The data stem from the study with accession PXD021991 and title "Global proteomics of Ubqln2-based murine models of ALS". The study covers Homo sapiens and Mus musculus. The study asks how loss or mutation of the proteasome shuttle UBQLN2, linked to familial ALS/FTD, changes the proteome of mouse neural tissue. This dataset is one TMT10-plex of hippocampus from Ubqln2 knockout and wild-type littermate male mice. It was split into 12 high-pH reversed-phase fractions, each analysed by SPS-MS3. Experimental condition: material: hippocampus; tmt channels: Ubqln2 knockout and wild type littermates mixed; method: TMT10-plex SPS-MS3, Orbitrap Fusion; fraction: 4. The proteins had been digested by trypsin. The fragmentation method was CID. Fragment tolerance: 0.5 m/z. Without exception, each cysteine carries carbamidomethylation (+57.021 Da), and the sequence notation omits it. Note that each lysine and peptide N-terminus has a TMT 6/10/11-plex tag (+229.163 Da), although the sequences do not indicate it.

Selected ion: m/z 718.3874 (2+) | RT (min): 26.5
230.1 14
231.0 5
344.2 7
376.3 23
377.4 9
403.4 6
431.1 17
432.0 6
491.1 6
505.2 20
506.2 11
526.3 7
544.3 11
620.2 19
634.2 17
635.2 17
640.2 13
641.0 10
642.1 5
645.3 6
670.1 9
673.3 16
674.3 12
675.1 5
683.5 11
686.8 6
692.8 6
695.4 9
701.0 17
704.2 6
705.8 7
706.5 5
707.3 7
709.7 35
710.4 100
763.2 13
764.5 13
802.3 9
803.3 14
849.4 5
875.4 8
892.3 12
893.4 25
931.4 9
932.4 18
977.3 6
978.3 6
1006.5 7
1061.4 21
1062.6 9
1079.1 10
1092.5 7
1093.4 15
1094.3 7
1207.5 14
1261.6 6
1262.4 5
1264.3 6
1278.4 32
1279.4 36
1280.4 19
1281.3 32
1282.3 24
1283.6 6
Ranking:
#1 NSIEEEEK (confidence 0.99)
Modified residues: only the fixed ones
Chemical formula: C55[13C]8H104N12[15N]2O23
Theoretical neutral mass: 1434.7608 Da
Matched intensity: 25%
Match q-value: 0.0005
Source protein: Proton myo-inositol cotransporter (Slc2a13, Q3UHK1)
Protein's organism: Mus musculus
Precursor neutral mass: 1434.760 Da
Interpreted peaks:
- 709.7: prec-H2O(2+)
- 376.3: y(1)
- 505.2: y(2)
- 634.2: y(3)
- 431.1: b(2)
- 673.3: b(4)
- 763.2: y(4)
- 892.3: y(5)
- 544.3: b(3)
- 931.4: b(6)
- 802.3: b(5)
- 875.4: y(5)-NH3
- 1092.5: y(7)
- 526.3: b(3)-H2O
- 344.2: b(1)
- 645.3: a(4)
- 432.0: b(2) iso1